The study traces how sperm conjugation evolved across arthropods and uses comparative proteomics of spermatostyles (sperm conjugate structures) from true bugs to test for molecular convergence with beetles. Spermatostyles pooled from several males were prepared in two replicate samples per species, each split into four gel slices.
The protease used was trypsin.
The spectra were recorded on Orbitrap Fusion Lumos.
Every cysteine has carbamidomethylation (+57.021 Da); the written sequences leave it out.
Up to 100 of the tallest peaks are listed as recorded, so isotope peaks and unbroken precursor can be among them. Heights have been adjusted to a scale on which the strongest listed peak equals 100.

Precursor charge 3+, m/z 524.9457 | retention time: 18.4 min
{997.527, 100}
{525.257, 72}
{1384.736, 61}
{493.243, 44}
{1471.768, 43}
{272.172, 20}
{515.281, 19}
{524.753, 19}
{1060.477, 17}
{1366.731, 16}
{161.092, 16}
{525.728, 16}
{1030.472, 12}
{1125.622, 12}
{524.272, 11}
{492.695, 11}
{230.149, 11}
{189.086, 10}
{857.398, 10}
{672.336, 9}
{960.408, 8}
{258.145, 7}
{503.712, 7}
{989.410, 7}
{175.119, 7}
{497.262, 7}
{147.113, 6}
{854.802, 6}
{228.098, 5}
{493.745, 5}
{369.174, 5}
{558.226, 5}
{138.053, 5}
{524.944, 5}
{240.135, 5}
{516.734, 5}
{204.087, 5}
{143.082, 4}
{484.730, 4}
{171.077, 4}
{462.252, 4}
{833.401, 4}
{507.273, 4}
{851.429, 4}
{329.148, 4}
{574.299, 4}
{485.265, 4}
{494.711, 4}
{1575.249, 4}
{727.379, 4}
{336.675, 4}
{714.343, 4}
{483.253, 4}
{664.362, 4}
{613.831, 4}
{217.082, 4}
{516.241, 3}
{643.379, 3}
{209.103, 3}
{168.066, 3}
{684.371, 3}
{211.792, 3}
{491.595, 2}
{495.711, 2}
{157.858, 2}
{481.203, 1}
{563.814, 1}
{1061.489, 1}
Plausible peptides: {"TSGTTKPAGEKPAAEK": 0.99}
PTMs: none
Explained intensity: 48%
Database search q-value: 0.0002
Neutral mass: 1571.815 Da
Residues the ladder does not order: P7-E10, P12-E15
Annotation: int. AA = 143.082, y1 = 147.113, a2 = 161.092, b2-H2O = 171.077, b2 = 189.086, b3-H2O = 228.098, int. TK = 230.149, int. PAA = 240.135, y5²⁺ = 258.145, b4-H2O = 329.148, int. PAAE = 369.174, y14³⁺ = 462.252, int. PAGEK = 483.253, y5 = 515.281, precursor³⁺ = 524.944, y6 = 643.379, y13²⁺ = 664.362, y15-H2O²⁺ = 727.379, y10 = 997.527, y11 = 1125.622, y14-H2O = 1366.731, y14 = 1384.736, y15 = 1471.768